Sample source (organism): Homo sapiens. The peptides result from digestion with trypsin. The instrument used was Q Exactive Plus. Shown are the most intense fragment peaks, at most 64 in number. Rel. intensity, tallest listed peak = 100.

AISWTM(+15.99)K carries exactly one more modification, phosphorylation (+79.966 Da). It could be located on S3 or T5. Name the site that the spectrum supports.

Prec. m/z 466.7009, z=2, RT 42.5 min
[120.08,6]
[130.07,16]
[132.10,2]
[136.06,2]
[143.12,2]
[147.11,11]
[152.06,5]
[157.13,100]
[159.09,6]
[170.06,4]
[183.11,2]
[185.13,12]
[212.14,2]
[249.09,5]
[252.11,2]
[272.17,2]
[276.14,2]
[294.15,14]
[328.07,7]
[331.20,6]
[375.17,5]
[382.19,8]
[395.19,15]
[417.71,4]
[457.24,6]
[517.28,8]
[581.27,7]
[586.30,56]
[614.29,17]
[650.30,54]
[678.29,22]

The modified residue is S3: AIS(+79.97)WTM(+15.99)K. The assignment to S3 agrees with y3 at 395.19 and y4 at 581.27, while the assignment to T5 does not.

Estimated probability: 99%
Peak annotations:
147.11,y1
157.13,a2
159.09,imm. W
185.13,b2
249.09,internal TM(+15.99)
276.14,y2-H2O
294.15,y2
331.20,y3-CH4SO
382.19,y6-H3PO4 2+
395.19,y3
417.71,precursor-H3PO4 2+
517.28,y4-CH4SO
581.27,y4
650.30,y5-H3PO4